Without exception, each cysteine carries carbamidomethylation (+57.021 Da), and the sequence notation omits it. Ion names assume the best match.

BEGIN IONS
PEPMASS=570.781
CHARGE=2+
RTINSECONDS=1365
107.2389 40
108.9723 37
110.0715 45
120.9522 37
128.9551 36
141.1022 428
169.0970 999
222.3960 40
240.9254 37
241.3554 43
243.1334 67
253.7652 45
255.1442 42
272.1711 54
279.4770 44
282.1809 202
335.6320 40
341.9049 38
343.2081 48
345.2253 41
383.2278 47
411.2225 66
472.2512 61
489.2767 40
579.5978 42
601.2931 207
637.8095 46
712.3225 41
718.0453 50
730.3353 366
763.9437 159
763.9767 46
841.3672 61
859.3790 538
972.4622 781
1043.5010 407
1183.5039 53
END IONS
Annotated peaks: 272.17 = y2 +PR, 343.21 = y3 +A, 472.25 = y4 +E, 601.29 = y5 +E, 730.34 = y6 +E, 859.38 = y7 +E, 972.46 = y8 +L, 1043.50 = y9 +A, 169.10 = b2 +PA, 282.18 = b3 +L, 411.22 = b4 +E, 255.14 = y2-NH3, 712.32 = y6-H2O, 841.37 = y7-H2O, 141.10 = a2, 383.23 = a4, 243.13 = int. LE
Proposed peptide: PALEEEEAPR
Probability correct: 99%
Lower-ranked matches: none close
PTMs: none | Elemental formula: C48H77N13O19 | Monoisotopic mass: 1139.5459 Da | Intensity explained: 82% | Bond coverage: 8 of 9 | From protein: FLYWCH-type zinc finger-containing protein 1 (FLYWCH1, Q4VC44) | Observed mass: 1139.547 Da | Residues whose order the peaks leave open: P9-R10

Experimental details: Sample: Homo sapiens. Conditions of this sample: strain: U2OS; material: cells; extract: SUMO-modified peptides enriched; method: Q Exactive HF, fractionated; fraction: fraction 0. Digestion: trypsin. Fragmented by HCD.